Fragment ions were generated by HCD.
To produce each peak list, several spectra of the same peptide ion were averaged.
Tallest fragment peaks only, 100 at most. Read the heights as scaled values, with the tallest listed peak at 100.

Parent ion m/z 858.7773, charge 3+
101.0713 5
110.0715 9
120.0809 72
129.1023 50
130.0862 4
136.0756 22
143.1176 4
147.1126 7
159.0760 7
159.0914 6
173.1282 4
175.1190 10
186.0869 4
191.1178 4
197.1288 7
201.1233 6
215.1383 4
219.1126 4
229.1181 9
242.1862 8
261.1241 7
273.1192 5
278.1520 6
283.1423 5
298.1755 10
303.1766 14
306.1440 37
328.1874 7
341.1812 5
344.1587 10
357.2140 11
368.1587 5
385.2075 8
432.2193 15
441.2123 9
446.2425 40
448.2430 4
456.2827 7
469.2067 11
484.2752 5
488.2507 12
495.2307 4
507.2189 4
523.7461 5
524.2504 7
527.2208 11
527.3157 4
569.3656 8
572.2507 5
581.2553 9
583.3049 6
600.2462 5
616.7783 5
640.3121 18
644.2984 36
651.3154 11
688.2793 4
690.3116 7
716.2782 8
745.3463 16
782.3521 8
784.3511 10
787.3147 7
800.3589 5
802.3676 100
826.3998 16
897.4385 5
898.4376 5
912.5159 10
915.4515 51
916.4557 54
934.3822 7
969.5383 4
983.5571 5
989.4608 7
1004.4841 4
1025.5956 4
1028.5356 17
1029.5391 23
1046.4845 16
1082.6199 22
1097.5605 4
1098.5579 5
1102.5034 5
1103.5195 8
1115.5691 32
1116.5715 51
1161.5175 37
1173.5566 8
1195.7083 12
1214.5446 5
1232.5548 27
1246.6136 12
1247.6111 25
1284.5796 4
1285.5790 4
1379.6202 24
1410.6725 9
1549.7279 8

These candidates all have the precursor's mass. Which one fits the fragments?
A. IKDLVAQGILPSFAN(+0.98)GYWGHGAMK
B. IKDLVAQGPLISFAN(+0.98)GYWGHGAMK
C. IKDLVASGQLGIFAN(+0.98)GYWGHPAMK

C
b and y ions with a match: 5 for A, 5 for B and 24 for C.

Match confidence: 0.99
Peak labels:
147.1126 y1
278.1520 y2
446.2425 y4
583.3049 y5
640.3121 y6
826.3998 y7
989.4608 y8
495.2307 y8^2+
1046.4845 y9
523.7461 y9^2+
1161.5175 y10
581.2553 y10^2+
1232.5548 y11
616.7783 y11^2+
1379.6202 y12
690.3116 y12^2+
1549.7279 y14
242.1862 b2
357.2140 b3
569.3656 b5
912.5159 b9
1025.5956 b10
1082.6199 b11
1195.7083 b12
129.1023 y1-H2O
130.0862 y1-NH3
261.1241 y2-NH3
448.2430 b9-NH3^2+
273.1192 internal-SGQ
328.1874 internal-DLV
344.1587 internal-ASGQ
456.2827 internal-KDLV
101.0713 Q immonium
110.0715 H immonium
120.0809 F immonium
136.0756 Y immonium
159.0914 W immonium